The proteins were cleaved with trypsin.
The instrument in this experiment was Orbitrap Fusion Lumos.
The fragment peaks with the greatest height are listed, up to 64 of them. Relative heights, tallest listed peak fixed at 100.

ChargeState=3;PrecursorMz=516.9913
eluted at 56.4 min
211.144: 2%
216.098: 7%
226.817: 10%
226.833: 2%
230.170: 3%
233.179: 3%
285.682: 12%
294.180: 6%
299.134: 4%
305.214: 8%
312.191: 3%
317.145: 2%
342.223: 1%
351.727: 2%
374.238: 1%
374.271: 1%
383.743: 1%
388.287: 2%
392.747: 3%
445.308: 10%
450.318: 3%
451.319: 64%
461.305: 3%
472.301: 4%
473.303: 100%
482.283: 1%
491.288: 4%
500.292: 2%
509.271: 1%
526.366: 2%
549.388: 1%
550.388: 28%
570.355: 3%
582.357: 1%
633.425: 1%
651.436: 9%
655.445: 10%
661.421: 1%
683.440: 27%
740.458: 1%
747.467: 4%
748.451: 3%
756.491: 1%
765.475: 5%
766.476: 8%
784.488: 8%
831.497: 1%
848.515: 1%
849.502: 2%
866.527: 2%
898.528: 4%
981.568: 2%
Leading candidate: [+304.2071]-PAPLTNTVK[+304.2071]
Assignment confidence: near certain
Molecular formula: C58[13C]14H123N13[15N]4O19 | Theoretical neutral mass: 1547.9532 Da | Error: -0.7 ppm | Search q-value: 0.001 | Measured neutral mass: 1547.952 Da | Order not shown by the fragments: P1-A2
Fragment matches: 451.319 = y1, 550.388 = y2, 651.436 = y3, 765.475 = y4, 866.527 = y5, 473.303 = b2, 570.355 = b3, 683.440 = b4, 784.488 = b5, 898.528 = b6, 633.425 = y3-H2O, 747.467 = y4-H2O, 748.451 = y4-NH3, 374.238 = y4-H2O^2, 848.515 = y5-H2O, 849.502 = y5-NH3, 766.476 = b5-H2O, 981.568 = b7-H2O, 374.271 = a1, 445.308 = a2, 655.445 = a4, 756.491 = a5, 211.144 = int(PL), 216.098 = int(TN), 294.180 = int(PLT-H2O), 299.134 = int(TNT-H2O), 312.191 = int(PLT), 317.145 = int(TNT), 305.214 = intact tag